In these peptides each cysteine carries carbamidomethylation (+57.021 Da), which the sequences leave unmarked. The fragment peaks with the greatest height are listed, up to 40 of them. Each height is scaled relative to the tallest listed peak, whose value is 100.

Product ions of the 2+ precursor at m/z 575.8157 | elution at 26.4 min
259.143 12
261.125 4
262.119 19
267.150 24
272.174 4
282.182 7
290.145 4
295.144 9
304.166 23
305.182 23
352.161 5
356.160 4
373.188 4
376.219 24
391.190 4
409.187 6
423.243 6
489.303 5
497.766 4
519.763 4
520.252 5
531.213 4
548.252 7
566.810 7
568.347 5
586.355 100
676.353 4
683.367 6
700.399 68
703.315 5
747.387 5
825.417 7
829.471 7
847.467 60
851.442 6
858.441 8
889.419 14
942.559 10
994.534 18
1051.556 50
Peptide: VGFFNPIATGK, 0.99
Modified residues: none
Monoisotopic mass: 1149.6182 Da
Share of listed intensity explained: 78%
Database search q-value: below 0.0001
Stretches of unproven order: T9-K11
Peak assignments:
259.143 12 unassigned
261.125 4 unassigned
262.119 19 internal FN
267.150 24 internal FF-CO
272.174 4 unassigned
282.182 7 internal PIA
290.145 4 unassigned
295.144 9 internal FF
304.166 23 b(3)
305.182 23 y(3)
352.161 5 unassigned
356.160 4 unassigned
373.188 4 unassigned
376.219 24 y(4)
391.190 4 unassigned
409.187 6 internal FFN
423.243 6 unassigned
489.303 5 y(5)
497.766 4 y(9)^2
519.763 4 unassigned
520.252 5 unassigned
531.213 4 unassigned
548.252 7 b(5)-NH3
566.810 7 prec-H2O^2
568.347 5 y(6)-H2O
586.355 100 y(6)
676.353 4 unassigned
683.367 6 y(7)-NH3
700.399 68 y(7)
703.315 5 unassigned
747.387 5 unassigned
825.417 7 unassigned
829.471 7 unassigned
847.467 60 y(8)
851.442 6 unassigned
858.441 8 unassigned
889.419 14 unassigned
942.559 10 unassigned
994.534 18 y(9)
1051.556 50 y(10)

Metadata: Proteolysis was carried out with trypsin. These are HCD spectra acquired on Orbitrap Exploris 480.